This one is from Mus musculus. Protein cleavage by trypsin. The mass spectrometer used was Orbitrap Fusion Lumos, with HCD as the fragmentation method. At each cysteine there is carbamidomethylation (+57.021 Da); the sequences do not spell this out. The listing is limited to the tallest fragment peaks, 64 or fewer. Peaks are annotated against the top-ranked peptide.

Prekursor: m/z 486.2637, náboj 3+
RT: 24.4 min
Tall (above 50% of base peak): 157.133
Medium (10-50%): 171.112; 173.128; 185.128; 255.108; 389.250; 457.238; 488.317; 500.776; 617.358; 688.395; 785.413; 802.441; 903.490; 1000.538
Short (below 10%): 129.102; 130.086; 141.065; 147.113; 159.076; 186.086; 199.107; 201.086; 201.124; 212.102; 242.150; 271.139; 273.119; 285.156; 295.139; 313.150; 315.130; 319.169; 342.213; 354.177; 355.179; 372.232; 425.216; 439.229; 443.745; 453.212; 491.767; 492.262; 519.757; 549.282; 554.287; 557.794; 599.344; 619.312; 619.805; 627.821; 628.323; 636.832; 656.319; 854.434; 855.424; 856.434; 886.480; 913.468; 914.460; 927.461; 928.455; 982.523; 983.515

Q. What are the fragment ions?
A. 157.133 [a2], 802.441 [y6], 1000.538 [y8], 500.776 [y8²⁺], 688.395 [y5], 488.317 [y3], 185.128 [b2], 389.250 [y2], 617.358 [y4], 171.112 [LG internal], 903.490 [y7], 457.238 [b5], 785.413 [y6-NH3], 255.108 [GTN-H2O internal], 983.515 [y8-NH3], 492.262 [y8-NH3²⁺], 141.065 [GT-H2O internal], 439.229 [b5-H2O], 147.113 [y1], 491.767 [y8-H2O²⁺], 273.119 [GTN internal], 628.323 [y11-NH3²⁺], 599.344 [y4-H2O], 557.794 [y9²⁺], 549.282 [y9-NH3²⁺], 129.102 [y1-H2O], 982.523 [y8-H2O], 199.107 [PT internal], 313.150 [TNP internal], 295.139 [TNP-H2O internal], 242.150 [b3], 627.821 [y11-H2O²⁺], 636.832 [y11²⁺], 130.086 [y1-NH3], 212.102 [NP internal], 315.130 [NAE internal], 201.086 [AE internal], 342.213 [VK(+114.04) internal], 186.086 [NA internal], 159.076 [GT internal], 554.287 [b6]

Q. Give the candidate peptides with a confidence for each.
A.
* ALGTNPTNAEVK(+114.04)K [very strong]